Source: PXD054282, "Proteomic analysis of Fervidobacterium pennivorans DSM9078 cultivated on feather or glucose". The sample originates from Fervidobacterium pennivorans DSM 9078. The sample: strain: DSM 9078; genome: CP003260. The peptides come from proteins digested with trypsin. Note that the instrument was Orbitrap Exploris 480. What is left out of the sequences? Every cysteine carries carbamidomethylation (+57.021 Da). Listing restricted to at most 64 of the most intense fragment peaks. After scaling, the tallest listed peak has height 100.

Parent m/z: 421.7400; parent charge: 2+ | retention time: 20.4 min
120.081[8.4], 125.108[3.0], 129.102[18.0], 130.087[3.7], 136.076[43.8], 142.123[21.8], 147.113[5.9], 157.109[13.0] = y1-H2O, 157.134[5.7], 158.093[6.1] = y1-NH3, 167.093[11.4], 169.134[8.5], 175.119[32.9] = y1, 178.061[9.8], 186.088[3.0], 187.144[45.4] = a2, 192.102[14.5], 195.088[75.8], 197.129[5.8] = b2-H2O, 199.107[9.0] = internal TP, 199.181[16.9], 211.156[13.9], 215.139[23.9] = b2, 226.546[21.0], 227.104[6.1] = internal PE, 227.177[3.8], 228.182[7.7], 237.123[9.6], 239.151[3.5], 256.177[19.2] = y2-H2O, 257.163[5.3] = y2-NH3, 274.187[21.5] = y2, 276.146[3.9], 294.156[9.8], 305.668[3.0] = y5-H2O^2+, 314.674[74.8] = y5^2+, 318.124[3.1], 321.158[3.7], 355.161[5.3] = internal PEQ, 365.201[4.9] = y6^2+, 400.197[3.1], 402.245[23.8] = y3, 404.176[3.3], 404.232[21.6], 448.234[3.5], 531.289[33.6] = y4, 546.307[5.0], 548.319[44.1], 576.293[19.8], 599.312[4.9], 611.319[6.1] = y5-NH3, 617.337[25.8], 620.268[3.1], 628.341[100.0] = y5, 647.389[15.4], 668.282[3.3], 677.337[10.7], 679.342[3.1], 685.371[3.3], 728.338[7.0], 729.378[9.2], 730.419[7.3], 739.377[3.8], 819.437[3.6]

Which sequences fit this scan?
ITPEQVR
How sure: very strong

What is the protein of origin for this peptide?
Redox-sensing transcriptional repressor Rex (rex, H9UBT4), residues 49 to 55.

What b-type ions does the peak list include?
b2.